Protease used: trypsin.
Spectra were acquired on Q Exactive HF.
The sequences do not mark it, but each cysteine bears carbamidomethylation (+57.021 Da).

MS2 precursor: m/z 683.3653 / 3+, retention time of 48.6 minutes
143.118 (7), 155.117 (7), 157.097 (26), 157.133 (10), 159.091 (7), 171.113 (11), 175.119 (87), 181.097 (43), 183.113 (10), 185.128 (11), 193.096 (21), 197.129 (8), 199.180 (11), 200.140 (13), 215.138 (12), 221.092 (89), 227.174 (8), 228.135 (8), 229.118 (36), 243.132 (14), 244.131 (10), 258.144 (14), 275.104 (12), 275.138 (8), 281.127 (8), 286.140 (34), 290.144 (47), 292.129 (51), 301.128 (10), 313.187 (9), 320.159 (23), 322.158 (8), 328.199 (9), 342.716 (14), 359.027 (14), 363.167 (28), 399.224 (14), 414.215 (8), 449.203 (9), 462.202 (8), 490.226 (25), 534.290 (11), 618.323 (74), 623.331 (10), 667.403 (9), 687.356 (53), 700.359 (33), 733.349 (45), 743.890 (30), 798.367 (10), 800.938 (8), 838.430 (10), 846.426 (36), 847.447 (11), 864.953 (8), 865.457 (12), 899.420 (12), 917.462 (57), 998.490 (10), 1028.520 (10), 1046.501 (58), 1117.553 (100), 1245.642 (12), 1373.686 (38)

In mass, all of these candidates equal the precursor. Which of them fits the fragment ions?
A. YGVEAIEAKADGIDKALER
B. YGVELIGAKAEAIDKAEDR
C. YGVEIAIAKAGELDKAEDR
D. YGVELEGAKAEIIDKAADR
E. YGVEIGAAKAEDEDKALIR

The peptide is YGVELIGAKAEAIDKAEDR (B). Totals of matched b and y ions: 5 for A, 18 for B, 11 for C, 9 for D and 6 for E.

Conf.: 90%
Fragment matches: 175.119: y1 | 290.144: y2 | 490.226: y4 | 618.323: y5 | 733.349: y6 | 846.426: y7 | 917.462: y8 | 1046.501: y9 | 1117.553: y10 | 1245.642: y11 | 623.331: y11++ | 1373.686: y13 | 687.356: y13++ | 743.890: y14++ | 864.953: y16++ | 221.092: b2 | 320.159: b3 | 449.203: b4 | 1028.520: y9-H2O | 193.096: a2 | 143.118: IG-CO internal | 157.097: GV internal | 157.133: AI-CO internal | 171.113: IG internal | 185.128: AI internal | 199.180: LI-CO internal | 200.140: AK internal | 215.138: EL-CO internal | 227.174: LI internal | 229.118: VE internal | 243.132: EL internal | 286.140: GVE internal | 328.199: GAKA internal | 399.224: GVEL internal | 865.457: y16++ isotope